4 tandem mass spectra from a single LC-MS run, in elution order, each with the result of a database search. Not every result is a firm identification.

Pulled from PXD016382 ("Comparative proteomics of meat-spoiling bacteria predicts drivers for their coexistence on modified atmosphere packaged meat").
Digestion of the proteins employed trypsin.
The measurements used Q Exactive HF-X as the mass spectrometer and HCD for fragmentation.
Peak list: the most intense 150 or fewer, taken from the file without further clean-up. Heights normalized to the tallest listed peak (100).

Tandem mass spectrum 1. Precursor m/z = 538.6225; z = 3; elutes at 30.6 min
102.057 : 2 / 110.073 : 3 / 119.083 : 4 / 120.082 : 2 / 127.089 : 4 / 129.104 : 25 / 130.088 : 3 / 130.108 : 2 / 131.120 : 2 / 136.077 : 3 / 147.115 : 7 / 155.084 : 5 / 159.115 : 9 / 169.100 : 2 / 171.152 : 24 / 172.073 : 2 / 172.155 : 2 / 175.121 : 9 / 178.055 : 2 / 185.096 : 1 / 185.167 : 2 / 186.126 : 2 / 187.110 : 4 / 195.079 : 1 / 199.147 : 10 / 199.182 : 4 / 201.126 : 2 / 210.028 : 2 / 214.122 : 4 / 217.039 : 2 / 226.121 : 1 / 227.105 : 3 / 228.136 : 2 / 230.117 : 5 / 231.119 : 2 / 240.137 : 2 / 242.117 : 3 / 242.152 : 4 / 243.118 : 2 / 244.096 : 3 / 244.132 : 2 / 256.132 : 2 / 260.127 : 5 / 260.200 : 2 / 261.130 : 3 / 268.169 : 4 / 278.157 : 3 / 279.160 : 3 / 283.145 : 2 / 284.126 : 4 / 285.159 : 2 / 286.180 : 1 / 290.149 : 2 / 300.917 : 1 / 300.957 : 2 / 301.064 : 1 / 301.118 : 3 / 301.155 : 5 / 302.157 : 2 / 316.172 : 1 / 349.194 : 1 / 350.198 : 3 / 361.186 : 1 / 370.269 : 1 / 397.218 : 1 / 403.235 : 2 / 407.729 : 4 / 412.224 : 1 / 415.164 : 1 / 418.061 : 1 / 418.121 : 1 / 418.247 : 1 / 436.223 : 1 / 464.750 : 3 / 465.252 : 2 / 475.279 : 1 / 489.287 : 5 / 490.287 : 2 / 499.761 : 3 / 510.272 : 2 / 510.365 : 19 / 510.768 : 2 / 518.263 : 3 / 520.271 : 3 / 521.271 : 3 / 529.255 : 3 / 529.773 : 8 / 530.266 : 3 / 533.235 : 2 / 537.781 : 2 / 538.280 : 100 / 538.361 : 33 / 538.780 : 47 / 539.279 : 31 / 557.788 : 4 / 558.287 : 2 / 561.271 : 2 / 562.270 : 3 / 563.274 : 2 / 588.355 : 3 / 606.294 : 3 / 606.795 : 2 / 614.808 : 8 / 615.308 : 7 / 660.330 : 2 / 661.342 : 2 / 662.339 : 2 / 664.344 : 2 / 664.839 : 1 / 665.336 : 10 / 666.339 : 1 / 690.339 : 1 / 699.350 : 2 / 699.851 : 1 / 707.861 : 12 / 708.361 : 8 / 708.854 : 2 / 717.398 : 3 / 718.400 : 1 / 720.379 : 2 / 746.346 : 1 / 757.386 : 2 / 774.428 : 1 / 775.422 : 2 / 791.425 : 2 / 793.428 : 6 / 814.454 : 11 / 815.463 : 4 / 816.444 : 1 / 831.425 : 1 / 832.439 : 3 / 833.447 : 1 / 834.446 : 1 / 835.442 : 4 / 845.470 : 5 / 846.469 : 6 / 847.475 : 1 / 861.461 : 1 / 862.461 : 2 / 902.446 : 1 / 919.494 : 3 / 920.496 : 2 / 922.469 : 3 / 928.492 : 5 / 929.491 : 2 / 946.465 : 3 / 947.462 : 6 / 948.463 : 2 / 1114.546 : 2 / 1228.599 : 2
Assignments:
- a2+, 171.15
- y13++, 707.86
- y7+, 814.45
- b2+, 199.15
- y1+, 175.12
- y11++, 614.81
- y13++ isotope, 708.36
- y11++ isotope, 615.31
- y8+, 928.49
- internal SVN, 301.16
- y4+, 489.29
- y10++, 557.79
- y7+ isotope, 815.46
- y7++, 407.73
- b3-H2O+, 268.17
- y5+, 588.36
- internal NGE, 301.12
- y9-H2O++, 520.27
- y6-H2O++, 350.20
- y11-NH3++, 606.29
- y6+, 717.40
- y8++, 464.75
- y8+ isotope, 929.49
- y13-NH3++, 699.35
- y8++ isotope, 465.25
- y10++ isotope, 558.29
- internal SVN isotope, 302.16
- y10+, 1114.55
- y12++, 664.34
- imm. E, 102.06
- internal SVN-H2O, 283.15
- y2+, 290.15
- y14++, 757.39
- a2+ isotope, 172.16
- y4+ isotope, 490.29
- y11-NH3++ isotope, 606.80
- y11+, 1228.60
- internal NGEN, 415.16
- b3+, 286.18
- y3+, 418.25
- y13-NH3++ isotope, 699.85
- y6+ isotope, 718.40
Likeliest peptide: VVSVNGENPEVAKDR as its M+1 isotope, 0.99

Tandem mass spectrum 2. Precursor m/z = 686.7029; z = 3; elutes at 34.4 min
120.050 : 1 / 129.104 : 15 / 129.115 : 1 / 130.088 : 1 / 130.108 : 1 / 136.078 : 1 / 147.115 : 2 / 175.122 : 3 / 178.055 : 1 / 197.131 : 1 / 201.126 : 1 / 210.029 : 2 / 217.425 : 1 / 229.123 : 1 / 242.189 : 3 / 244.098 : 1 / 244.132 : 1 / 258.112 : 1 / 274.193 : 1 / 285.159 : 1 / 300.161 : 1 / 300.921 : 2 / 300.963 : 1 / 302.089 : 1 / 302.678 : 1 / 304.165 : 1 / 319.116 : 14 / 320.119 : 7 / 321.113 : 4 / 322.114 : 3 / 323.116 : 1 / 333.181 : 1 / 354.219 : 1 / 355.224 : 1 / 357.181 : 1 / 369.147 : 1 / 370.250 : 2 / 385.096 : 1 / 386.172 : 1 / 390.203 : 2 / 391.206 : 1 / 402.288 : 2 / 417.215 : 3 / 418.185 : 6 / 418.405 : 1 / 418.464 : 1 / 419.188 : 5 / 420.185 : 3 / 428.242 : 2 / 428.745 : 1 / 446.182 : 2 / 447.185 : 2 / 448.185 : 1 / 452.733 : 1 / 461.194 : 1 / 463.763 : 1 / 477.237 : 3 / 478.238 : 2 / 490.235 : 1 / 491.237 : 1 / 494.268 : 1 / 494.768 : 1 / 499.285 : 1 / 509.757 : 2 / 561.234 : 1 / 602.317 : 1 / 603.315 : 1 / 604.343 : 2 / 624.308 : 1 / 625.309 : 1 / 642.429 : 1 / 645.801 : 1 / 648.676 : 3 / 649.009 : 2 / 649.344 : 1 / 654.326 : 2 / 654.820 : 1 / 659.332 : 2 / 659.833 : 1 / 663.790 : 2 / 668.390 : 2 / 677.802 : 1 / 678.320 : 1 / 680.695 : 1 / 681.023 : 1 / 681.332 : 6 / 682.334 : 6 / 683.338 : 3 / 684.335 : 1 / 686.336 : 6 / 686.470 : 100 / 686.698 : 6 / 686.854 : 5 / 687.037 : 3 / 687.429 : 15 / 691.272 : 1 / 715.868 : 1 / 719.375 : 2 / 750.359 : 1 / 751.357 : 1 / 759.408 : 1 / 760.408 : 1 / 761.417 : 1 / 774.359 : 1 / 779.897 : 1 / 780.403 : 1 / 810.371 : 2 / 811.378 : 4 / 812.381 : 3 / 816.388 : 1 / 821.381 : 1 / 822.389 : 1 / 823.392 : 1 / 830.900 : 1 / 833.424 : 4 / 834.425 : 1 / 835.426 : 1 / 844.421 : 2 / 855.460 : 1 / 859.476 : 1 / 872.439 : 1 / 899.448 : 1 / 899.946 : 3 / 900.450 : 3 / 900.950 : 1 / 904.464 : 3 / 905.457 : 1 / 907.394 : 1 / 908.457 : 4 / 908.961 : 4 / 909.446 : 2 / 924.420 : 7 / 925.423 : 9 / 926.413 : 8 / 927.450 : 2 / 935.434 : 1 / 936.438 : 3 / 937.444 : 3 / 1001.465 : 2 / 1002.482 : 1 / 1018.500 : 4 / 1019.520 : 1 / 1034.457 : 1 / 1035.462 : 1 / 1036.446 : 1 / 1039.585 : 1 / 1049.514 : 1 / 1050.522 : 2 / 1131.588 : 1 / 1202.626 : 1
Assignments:
- y9+, 1018.50
- y7+, 833.42
- y16++, 908.46
- y16++ isotope, 908.96
- b2+, 242.19
- y1+, 175.12
- y8+, 904.46
- y16-NH3++, 899.95
- y17+++, 648.68
- y7++, 417.22
- y16-NH3++ isotope, 900.45
- y6+, 719.38
- y5+, 604.34
- y17+++ isotope, 649.01
- y15++, 844.42
- b3+, 370.25
- y9++, 509.76
- b7++, 428.24
- y12++, 659.33
- y3+, 402.29
- y9-NH3+, 1001.47
- y13++, 715.87
- y7+ isotope, 834.43
- y16-NH3++ 2nd isotope, 900.95
- y16-H2O++, 899.45
- y14++, 779.90
- p-NH3+++ isotope, 681.02
- y2+, 274.19
- internal IDA, 300.16
- y7+ 2nd isotope, 835.43
- p-NH3+++, 680.70
- b7+, 855.46
- y14++ isotope, 780.40
- b8++, 463.76
- b9+, 1039.59
- y10+, 1131.59
- imm. R, 129.12
- b7++ isotope, 428.75
- y11+, 1202.63
- y12++ isotope, 659.83
- internal QEQ, 386.17
- y17+++ 2nd isotope, 649.34
- y8++, 452.73
- y7-NH3+, 816.39
- b4+, 499.29
- internal QID, 357.18
- y5++, 302.68
Likeliest peptide: LKQEQIDALNANDSDKVR as its M+1 isotope, 0.99

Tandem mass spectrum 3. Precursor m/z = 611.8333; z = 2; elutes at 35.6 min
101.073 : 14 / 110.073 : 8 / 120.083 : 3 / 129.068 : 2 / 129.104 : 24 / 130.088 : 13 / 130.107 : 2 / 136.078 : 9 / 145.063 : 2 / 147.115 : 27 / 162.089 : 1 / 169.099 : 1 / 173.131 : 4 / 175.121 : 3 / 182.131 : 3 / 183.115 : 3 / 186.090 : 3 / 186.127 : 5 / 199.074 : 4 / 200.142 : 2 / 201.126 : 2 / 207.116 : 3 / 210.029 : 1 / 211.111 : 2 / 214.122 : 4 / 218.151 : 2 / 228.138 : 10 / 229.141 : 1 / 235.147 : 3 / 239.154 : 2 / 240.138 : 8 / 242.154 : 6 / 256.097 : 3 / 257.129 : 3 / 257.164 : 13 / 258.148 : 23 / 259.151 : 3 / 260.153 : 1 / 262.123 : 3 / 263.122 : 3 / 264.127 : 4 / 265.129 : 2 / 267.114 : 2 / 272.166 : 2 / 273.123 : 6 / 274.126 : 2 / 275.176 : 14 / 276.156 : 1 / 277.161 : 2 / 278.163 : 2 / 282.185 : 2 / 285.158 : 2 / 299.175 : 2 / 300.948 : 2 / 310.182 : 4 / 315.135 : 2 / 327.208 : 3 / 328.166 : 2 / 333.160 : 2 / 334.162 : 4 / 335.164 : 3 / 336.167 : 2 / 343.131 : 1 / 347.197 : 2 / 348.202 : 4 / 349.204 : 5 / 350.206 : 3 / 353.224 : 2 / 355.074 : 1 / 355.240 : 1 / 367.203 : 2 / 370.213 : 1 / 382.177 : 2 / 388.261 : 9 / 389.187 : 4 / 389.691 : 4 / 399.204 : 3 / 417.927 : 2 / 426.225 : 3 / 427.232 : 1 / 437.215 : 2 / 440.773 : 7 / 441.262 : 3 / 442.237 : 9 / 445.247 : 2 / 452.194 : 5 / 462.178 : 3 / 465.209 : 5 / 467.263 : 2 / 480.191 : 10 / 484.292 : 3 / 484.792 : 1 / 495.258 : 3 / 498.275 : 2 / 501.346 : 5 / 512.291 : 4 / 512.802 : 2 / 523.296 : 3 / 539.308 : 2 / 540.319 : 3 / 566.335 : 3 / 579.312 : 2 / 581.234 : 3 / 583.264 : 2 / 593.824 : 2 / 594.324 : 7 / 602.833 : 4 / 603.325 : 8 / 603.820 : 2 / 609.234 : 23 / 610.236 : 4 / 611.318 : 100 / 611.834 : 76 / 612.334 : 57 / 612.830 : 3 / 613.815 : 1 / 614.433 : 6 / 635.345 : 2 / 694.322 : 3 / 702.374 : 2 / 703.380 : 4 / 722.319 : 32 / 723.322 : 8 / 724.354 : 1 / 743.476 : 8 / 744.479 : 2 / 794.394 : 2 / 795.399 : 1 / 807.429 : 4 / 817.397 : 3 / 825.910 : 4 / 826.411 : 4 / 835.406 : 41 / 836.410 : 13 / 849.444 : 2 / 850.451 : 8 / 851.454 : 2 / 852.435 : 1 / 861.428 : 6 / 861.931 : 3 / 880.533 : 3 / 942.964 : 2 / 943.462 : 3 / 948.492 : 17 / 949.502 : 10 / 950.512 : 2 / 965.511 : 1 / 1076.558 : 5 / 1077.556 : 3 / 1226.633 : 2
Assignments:
- p++, 611.83
- p++ isotope, 612.33
- b8+, 835.41
- b7+, 722.32
- y1+, 147.12
- y1-H2O+, 129.10
- b6+, 609.23
- y2-NH3+, 258.15
- b9+, 948.49
- y2+, 275.18
- imm. Q, 101.07
- y2-H2O+, 257.16
- b8+ isotope, 836.41
- y1-NH3+, 130.09
- b5+, 480.19
- b9+ isotope, 949.50
- y3+, 388.26
- y6+, 743.48
- b7+ isotope, 723.32
- p-NH3++, 603.33
- imm. H, 110.07
- y7++, 440.77
- y5+, 614.43
- internal IQ, 242.15
- y4+, 501.35
- b10+, 1076.56
- a5+, 452.19
- b6+ isotope, 610.24
- p-H2O++, 602.83
- b2+, 199.07
- y8++, 484.29
- b3+, 256.10
- b10+ isotope, 1077.56
- b5-H2O+, 462.18
- y7+, 880.53
- b8-H2O+, 817.40
- y2-NH3+ isotope, 259.15
- a7+, 694.32
- internal GS, 145.06
- b9+ 2nd isotope, 950.51
- a4+, 315.14
- internal HE, 267.11
- y1-H2O+ isotope, 130.11
- y6+ isotope, 744.48
- y9++, 512.80
- y8++ isotope, 484.79
- internal IIQ, 355.24
- b4+, 343.13
Likeliest peptide: TN(-17.03)GSHEIIIQK, 0.70 / none of these, 0.30

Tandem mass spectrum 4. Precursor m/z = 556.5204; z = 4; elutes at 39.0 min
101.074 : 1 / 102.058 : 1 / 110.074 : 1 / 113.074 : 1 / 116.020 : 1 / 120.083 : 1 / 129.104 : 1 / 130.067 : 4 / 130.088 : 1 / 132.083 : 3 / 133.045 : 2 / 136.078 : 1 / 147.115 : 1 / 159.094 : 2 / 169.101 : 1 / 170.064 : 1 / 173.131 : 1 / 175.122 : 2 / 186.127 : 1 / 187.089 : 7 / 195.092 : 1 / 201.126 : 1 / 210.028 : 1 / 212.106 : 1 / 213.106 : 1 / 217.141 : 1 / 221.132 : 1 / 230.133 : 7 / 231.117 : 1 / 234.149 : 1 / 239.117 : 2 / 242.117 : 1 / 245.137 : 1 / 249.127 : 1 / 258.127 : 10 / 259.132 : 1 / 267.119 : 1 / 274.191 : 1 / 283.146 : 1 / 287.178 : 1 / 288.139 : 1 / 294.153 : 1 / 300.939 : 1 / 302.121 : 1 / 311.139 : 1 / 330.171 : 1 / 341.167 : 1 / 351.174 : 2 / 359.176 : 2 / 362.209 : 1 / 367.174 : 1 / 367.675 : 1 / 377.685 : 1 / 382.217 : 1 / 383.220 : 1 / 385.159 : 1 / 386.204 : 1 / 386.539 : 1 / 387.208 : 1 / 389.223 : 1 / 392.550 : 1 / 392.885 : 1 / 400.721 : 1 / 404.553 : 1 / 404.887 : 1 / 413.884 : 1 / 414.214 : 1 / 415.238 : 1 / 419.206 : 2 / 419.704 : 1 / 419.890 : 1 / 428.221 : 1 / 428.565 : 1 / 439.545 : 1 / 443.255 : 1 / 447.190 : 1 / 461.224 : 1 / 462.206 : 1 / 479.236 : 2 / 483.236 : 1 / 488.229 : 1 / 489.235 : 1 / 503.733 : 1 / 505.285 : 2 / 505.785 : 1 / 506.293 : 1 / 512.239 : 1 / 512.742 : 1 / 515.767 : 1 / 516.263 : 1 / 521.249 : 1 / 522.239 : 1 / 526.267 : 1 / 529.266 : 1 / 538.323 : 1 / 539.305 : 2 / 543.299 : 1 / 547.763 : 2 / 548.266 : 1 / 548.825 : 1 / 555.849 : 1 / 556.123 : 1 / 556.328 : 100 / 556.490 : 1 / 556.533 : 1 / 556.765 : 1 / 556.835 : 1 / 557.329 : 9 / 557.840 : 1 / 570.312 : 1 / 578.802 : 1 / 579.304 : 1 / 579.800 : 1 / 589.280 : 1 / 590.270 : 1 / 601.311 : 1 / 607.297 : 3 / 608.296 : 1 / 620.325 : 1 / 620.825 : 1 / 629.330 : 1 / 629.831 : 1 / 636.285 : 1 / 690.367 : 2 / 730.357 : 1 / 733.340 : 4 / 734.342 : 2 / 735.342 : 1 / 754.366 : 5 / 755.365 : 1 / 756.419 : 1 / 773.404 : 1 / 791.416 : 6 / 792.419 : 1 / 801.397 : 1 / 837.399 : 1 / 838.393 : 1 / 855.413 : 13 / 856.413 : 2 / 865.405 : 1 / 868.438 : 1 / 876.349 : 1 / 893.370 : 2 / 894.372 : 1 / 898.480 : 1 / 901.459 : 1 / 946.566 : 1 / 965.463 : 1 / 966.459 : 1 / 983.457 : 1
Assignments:
- y7+, 733.34
- imm. C(cam), 133.05
- b9++, 505.29
- y8+, 893.37
- y7+ isotope, 734.34
- b2+, 239.12
- y7++, 367.17
- y1-H2O+, 129.10
- b10++, 578.80
- y1+, 147.12
- b9++ isotope, 505.79
- y5+, 522.24
- b11-H2O++, 620.33
- imm. F, 120.08
- y8+ isotope, 894.37
- b11++, 629.33
- y6+, 636.29
- b11-H2O++ isotope, 620.83
- b10++ isotope, 579.30
- y1-NH3+, 130.09
- b10+++, 386.20
- b11++ isotope, 629.83
- y7+ 2nd isotope, 735.34
- y4+, 362.21
- b11+++, 419.89
- y7++ isotope, 367.68
- b6+, 756.42
- y8-NH3+, 876.35
- y3-H2O+, 287.18
- b14+++, 529.27
- b10+++ isotope, 386.54
- y8++, 447.19
- y18-NH3++, 983.46
- imm. E, 102.06
- imm. H, 110.07
- y2+, 234.15
Likeliest peptide: THFKLEVPGM(+15.99)TAC(+57.02)PNC(+57.02)GASK as its M+2 isotope, 0.95